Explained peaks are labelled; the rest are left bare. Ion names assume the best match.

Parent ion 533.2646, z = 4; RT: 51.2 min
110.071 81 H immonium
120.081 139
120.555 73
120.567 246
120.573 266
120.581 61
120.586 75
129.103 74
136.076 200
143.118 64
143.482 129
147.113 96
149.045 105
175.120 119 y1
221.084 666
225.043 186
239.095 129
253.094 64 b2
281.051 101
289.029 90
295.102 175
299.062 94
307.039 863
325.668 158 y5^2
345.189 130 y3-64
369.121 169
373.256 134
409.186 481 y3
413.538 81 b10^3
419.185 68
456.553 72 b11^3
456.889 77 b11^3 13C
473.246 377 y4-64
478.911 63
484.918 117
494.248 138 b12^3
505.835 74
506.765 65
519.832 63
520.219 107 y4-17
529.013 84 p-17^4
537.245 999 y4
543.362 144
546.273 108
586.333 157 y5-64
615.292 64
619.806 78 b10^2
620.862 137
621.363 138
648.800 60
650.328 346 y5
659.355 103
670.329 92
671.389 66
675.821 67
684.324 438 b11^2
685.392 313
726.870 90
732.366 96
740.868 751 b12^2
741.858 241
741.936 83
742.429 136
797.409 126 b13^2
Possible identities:
1. HDDLEKK[Carbamidomethyl]LSDELLQSM[Oxidation]R (less likely, 15%)
2. HDDLEK[Carbamidomethyl]KLSDELLQSM[Oxidation]R (less likely, 15%)
3. HDDLEKKLSD[Carbamidomethyl]ELLQSM[Oxidation]R (less likely, 5%)
Observed mass: 2129.029 Da

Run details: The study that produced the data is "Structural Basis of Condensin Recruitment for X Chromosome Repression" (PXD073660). organism=Caenorhabditis elegans. Recorded for this sample: treatment: BS3 cross-linking; dose: 0.5 mM BS3; extract: in-gel trypsin digest of cross-linked bands. Digestion: trypsin. The mass spectrometer was Orbitrap Ascend.